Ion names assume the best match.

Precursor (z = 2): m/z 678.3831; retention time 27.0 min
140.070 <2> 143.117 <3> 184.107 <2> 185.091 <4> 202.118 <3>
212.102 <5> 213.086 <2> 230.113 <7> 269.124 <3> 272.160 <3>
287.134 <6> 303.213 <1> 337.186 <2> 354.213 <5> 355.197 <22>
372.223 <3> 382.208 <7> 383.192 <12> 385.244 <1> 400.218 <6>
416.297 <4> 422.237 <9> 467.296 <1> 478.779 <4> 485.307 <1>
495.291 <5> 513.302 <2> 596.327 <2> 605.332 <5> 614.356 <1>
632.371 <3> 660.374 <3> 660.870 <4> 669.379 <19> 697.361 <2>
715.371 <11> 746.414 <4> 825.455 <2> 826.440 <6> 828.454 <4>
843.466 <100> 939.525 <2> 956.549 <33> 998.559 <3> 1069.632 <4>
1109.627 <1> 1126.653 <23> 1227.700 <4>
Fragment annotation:
303.213: y2
416.297: y3
632.371: y5
746.414: y6
843.466: y7
422.237: y7(2+)
956.549: y8
478.779: y8(2+)
1069.632: y9
1126.653: y10
1227.700: y11
614.356: y11(2+)
230.113: b2
287.134: b3
400.218: b4
513.302: b5
605.332: b11(2+)
825.455: y7-H2O
826.440: y7-NH3
939.525: y8-NH3
1109.627: y10-NH3
212.102: b2-H2O
213.086: b2-NH3
269.124: b3-H2O
382.208: b4-H2O
383.192: b4-NH3
495.291: b5-H2O
596.327: b11-H2O(2+)
202.118: a2
372.223: a4
485.307: a5
669.379: precursor-H2O(2+)
272.160: internal TGI
385.244: internal TGIL
697.361: internal PNSELR
ID: QTGILPNSELRK
Chance of being right: 0.99
PTMs: none | Calculated monoisotopic mass: 1354.7569 Da | Intensity explained: 82% | Organism: Flavobacterium johnsoniae | Residues whose order the peaks leave open: S8-E9

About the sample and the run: Taxonomy: Flavobacterium johnsoniae UW101. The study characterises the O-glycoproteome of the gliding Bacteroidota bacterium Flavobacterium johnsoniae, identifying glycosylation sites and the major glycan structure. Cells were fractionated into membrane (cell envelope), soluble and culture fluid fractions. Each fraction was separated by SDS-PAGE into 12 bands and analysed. Recorded for this sample: strain: UW101; extract: SDS-PAGE gel bands, trypsin digest. Protein digestion was performed with trypsin. Measurements were performed with Orbitrap Fusion Lumos as the instrument.